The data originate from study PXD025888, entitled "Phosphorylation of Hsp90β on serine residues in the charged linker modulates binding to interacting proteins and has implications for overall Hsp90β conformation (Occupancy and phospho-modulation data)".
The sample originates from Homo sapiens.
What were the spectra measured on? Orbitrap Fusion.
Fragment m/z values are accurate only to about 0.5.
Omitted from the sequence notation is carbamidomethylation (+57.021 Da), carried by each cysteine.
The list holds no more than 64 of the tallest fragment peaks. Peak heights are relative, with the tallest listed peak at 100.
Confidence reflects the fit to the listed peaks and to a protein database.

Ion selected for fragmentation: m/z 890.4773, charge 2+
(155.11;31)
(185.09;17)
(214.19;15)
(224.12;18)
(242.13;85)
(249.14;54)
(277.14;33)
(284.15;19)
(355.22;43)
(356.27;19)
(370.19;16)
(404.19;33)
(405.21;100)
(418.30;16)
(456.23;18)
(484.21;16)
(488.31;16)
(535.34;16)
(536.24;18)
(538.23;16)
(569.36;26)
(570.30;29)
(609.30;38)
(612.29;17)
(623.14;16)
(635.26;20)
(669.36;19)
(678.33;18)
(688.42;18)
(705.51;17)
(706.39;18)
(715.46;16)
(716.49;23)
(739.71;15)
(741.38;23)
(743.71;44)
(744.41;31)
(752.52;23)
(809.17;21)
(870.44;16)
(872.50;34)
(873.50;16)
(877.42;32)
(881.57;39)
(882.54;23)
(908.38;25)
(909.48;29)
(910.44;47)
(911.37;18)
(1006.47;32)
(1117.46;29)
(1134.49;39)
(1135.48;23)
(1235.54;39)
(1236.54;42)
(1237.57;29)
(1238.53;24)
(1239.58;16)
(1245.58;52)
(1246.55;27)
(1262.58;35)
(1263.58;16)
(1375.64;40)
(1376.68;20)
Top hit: YLQLQQEK[Label:13C(6)15N(2)]EQELSK[Label:13C(6)15N(2)] [99%]
PTMs: a heavy SILAC label on K8 and a heavy SILAC label on K14
Calculated mass: 1778.9385 Da
Error: +0.9 ppm
Matched intensity: 43%
Bonds covered: 13 of 13
From protein: Golgi integral membrane protein 4 (GOLIM4, O00461)
Residues: 157-170
Species: Homo sapiens
Measured neutral mass: 1778.940 Da
Peak annotations:
  155.11 y1
  224.12 y2-H2O
  242.13 y2
  249.14 a2
  277.14 b2
  355.22 y3
  405.21 b3
  484.21 y4
  612.29 y5
  688.42 y11 2+
  741.38 y6
  752.52 y12 2+
  809.17 y13 2+
  877.42 y7
  881.57 prec-H2O 2+
  1006.47 y8
  1134.49 y9
  1135.48 y9 M+1
  1262.58 y10
  1263.58 y10 M+1
  1375.64 y11
  1376.68 y11 M+1